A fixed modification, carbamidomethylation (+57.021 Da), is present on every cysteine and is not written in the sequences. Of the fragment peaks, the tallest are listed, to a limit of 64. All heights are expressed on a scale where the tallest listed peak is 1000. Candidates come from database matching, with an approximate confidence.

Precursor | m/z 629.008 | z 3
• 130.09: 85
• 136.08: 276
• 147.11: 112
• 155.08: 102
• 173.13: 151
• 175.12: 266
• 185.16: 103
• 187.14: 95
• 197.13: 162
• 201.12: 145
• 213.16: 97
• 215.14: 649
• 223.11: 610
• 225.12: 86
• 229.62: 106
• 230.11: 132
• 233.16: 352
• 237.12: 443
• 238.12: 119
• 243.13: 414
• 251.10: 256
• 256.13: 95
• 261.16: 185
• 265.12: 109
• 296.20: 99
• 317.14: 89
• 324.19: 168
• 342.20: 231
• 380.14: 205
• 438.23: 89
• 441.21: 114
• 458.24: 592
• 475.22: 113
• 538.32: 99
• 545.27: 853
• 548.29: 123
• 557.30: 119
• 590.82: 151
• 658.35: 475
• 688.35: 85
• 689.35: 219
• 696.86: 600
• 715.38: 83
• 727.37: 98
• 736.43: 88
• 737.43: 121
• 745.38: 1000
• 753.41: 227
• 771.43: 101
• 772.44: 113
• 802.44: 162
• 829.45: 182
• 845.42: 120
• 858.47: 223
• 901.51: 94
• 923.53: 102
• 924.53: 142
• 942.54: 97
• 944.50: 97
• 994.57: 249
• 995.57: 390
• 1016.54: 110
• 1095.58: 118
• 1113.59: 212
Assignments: 175.12 -> y(1) +R | 458.24 -> y(4) +PGE | 229.62 -> y(4)(2+) | 545.27 -> y(5) +S | 658.35 -> y(6) +L | 745.38 -> y(7) +S | 858.47 -> y(8) +L | 1016.54 -> y(10) +GT | 1113.59 -> y(11) +P | 557.30 -> y(11)(2+) | 243.13 -> b(2) +EI | 342.20 -> b(3) +V | 771.43 -> b(7) | 441.21 -> y(4)-NH3 | 727.37 -> y(7)-H2O | 1095.58 -> y(11)-H2O | 548.29 -> y(11)-H2O(2+) | 225.12 -> b(2)-H2O | 324.19 -> b(3)-H2O | 538.32 -> b(5)-H2O | 753.41 -> b(7)-H2O | 215.14 -> a(2) | 155.08 -> PG internal | 173.13 -> LS-CO internal | 185.16 -> IV-CO internal | 201.12 -> LS internal | 213.16 -> IV internal | 230.11 -> TQ internal | 238.12 -> PGT-H2O internal | 256.13 -> PGT internal | 317.14 -> TQS internal | 772.44 -> b(7) isotope
Rank 1: EIVLTQSPGTLSLSPGER as its M+1 isotope (prob. 0.90)
Elemental formula: C81H138N22O29; Monoisotopic mass: 1883.0000 Da; Explained intensity: 55%; Cleavages seen: 10 of 17; Neutral mass: 1884.002 Da (M+1 peak)

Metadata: Taxonomy: Homo sapiens. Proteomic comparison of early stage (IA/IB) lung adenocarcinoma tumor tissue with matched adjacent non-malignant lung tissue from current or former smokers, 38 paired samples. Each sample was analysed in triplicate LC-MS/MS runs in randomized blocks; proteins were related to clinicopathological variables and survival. Conditions of this sample: material: lung tissue; clinical group: adjacent non-malignant lung tissue; method: nanoLC-MS/MS, Q Exactive Plus, data-dependent, label-free. Frag. method: HCD.